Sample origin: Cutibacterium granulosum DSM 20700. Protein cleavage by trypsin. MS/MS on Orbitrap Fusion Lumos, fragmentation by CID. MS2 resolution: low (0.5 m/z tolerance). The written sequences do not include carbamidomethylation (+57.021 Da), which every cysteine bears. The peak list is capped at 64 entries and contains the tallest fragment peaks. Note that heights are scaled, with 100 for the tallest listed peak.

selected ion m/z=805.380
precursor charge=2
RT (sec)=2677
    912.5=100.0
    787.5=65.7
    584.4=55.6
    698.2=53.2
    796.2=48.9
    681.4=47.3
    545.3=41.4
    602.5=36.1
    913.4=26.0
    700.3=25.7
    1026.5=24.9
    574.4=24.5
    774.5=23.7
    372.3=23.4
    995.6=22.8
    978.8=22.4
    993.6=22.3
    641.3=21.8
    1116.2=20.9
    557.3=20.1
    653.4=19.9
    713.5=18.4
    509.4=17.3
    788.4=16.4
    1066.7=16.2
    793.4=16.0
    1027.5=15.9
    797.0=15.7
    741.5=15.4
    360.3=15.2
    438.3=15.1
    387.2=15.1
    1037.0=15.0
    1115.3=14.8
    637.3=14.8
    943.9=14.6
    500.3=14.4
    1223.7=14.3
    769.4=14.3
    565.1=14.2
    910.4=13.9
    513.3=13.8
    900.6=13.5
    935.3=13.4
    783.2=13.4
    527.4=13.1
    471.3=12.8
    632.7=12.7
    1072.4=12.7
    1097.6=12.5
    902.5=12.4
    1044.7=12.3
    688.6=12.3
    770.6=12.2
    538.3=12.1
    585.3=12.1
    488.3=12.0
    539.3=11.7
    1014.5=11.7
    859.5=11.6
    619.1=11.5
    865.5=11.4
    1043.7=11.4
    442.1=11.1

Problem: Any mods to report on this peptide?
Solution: The answer is no.

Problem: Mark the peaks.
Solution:
- 387.2: y(3)
- 442.1: b(4)
- 513.3: b(5)
- 584.4: b(6)
- 681.4: b(7)-NH3
- 700.3: y(6)
- 713.5: y(13)++
- 796.2: p-H2O++
- 910.4: b(9)
- 912.5: y(8)
- 913.4: y(8) 13C
- 1026.5: y(9)
- 1027.5: y(9) 13C
- 1097.6: y(10)
- 1223.7: b(12)

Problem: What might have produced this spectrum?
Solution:
1. LAWAAANPDPTDPDR (confidence 90%)